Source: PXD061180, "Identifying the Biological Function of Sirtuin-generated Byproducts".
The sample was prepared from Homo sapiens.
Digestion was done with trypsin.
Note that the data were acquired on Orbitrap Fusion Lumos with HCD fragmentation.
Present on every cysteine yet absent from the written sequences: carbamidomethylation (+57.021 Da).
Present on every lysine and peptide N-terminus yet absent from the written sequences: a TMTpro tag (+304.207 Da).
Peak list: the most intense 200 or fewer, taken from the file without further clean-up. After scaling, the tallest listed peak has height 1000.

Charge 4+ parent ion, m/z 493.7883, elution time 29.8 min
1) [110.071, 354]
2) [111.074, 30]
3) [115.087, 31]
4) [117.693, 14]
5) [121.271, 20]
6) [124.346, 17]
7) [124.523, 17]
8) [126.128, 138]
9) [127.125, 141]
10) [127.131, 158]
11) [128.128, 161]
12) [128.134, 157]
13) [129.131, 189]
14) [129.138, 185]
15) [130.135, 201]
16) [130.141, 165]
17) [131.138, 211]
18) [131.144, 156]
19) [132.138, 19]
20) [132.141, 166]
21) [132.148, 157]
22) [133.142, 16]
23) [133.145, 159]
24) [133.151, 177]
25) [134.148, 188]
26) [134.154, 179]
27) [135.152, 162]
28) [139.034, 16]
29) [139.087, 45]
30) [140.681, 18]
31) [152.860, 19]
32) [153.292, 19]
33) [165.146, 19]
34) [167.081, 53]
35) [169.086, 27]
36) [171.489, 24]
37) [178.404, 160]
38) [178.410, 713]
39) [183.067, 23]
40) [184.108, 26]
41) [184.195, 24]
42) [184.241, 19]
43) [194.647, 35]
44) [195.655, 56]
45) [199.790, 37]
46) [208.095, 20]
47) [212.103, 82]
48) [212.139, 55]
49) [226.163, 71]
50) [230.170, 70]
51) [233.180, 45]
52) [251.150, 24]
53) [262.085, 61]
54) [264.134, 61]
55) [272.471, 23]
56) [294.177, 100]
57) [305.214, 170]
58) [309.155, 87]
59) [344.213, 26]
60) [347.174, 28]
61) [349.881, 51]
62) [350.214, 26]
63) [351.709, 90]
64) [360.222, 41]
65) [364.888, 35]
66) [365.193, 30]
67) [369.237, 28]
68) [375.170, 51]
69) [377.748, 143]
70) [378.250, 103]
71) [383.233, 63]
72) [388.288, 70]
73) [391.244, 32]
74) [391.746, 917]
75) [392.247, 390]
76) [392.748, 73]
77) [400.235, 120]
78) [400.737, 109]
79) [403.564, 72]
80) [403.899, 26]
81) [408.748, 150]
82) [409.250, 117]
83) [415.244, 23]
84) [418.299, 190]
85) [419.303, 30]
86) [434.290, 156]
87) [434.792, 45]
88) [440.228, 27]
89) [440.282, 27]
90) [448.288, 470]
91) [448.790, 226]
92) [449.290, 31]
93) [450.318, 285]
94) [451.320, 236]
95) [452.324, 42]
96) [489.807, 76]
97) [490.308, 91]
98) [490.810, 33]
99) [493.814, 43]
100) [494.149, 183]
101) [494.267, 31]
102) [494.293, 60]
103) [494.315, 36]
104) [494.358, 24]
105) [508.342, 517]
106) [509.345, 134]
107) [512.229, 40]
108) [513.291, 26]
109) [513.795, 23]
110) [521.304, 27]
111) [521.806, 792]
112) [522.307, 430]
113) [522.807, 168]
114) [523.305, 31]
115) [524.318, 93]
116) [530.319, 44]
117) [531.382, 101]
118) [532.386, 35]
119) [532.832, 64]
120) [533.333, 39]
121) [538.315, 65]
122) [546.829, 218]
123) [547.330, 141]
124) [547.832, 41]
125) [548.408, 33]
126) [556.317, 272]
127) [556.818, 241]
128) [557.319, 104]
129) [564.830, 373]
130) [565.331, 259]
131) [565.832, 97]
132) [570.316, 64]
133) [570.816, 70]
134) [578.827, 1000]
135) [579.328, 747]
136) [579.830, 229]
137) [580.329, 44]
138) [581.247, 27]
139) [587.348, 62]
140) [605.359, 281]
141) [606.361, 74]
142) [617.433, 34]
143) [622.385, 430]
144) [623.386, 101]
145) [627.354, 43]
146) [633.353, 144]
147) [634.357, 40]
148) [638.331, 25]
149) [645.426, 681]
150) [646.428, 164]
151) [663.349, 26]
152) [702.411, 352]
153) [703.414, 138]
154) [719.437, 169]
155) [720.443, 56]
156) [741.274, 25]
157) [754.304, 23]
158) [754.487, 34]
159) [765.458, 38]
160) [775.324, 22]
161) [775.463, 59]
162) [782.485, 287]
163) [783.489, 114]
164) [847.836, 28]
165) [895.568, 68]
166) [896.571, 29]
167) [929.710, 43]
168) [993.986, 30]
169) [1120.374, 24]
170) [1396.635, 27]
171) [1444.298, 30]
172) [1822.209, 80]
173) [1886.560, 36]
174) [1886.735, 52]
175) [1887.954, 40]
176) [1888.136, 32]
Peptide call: ILNHLM(ox)NPPNGK
Confidence in the match: very strong, 99%
Modified residues: oxidation on M6 | Precursor mass error: +1.0 ppm | Species: Homo sapiens | Observed mass: 1971.124 Da
Peaks accounted for:
  578.827 b7^2
  391.746 b4^2
  521.806 b6^2
  579.328 b7^2 M+1
  645.426 b3
  508.342 y2
  448.288 b5^2
  622.385 y3
  522.307 b6^2 M+1
  392.247 b4^2 M+1
  110.071 imm H
  702.411 y4-17
  782.485 b4
  605.359 y3-17
  579.830 b7^2 M+2
  448.790 b5^2 M+1
  131.138 reporter ion
  130.135 reporter ion
  418.299 b1
  129.131 reporter ion
  134.148 reporter ion
  129.138 reporter ion
  134.154 reporter ion
  133.151 reporter ion
  305.214 whole tag
  719.437 y4
  522.807 b6^2 M+2
  132.141 reporter ion
  130.141 reporter ion
  646.428 b3 M+1
  135.152 reporter ion
  128.128 reporter ion
  133.145 reporter ion
  127.131 reporter ion
  132.148 reporter ion
  128.134 reporter ion
  434.290 y1-17
  131.144 reporter ion
  408.748 y5^2
  127.125 reporter ion
  126.128 reporter ion
  703.414 y4-17 M+1
  509.345 y2 M+1
  400.235 y5-17^2
  409.250 y5^2 M+1
  783.489 b4 M+1
  400.737 y5-17^2 M+1
  623.386 y3 M+1
  531.382 b2
  351.709 y4-17^2
  309.155 internal NPP
  212.103 internal NP
  606.361 y3-17 M+1
  392.748 b4^2 M+2
  226.163 y1^2
  570.816 b7-17^2 M+1
  895.568 b5
  570.316 b7-17^2
  383.233 b4-17^2
  262.085 internal M(ox)N
  720.443 y4 M+1
  375.170 internal LM(ox)N
  580.329 b7^2 M+3
  627.354 b8^2
  360.222 y4^2
  512.229 internal NHLM(ox)
  765.458 b4-17
  532.386 b2 M+1
  617.433 a3
  754.487 a4
  523.305 b6^2 M+3
  449.290 b5^2 M+2
  111.074 imm H M+1
  365.193 internal LNH
  419.303 b1 M+1
  896.571 b5 M+1
  184.108 internal NP-28
  513.291 b6-17^2
  251.150 internal HL
  513.795 b6-17^2 M+1
  132.138 reporter ion
  133.142 reporter ion